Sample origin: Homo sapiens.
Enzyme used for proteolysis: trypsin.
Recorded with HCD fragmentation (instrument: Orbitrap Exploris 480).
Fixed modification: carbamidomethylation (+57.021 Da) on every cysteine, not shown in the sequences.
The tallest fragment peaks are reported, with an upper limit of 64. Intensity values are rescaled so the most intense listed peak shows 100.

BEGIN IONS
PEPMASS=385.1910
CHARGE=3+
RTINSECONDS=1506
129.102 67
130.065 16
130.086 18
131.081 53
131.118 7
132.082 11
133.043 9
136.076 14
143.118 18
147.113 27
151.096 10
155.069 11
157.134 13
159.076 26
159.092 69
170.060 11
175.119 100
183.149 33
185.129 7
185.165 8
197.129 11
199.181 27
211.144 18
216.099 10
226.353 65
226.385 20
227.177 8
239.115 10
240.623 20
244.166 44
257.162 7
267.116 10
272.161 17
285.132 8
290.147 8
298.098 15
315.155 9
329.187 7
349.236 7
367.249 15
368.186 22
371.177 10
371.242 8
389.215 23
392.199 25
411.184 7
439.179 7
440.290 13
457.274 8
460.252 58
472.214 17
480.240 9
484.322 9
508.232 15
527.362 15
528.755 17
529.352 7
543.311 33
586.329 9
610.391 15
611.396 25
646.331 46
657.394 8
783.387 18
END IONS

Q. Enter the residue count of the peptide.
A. It has 9 residues.

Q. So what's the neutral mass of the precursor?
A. Neutral mass: 1152.551 Da; formula: (m/z − 1.00728) × 3.

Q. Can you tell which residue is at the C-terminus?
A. Arginine, i.e. R.

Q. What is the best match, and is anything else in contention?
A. PLCHWAVDR
How sure: 99%
Next best: none close

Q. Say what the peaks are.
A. 175.119 is y1 | 290.147 is y2 | 389.215 is y3 | 460.252 is y4 | 646.331 is y5 | 783.387 is y6 | 392.199 is y6²⁺ | 472.214 is y7²⁺ | 528.755 is y8²⁺ | 211.144 is b2 | 371.177 is b3 | 508.232 is b4 | 315.155 is y5-NH3²⁺ | 183.149 is a2 | 480.240 is a4 | 411.184 is internal-LCH | 133.043 is immonium C(cam) | 159.092 is immonium W

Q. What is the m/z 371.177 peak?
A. m/z 371.177: b3, the first 3 residues (PLC), charge 1+.

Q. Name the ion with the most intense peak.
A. For m/z 175.119, the assignment is y1: the last residue (R), charge 1+.

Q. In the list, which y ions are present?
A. y1, y2, y3, y4, y5, y6, y7 and y8.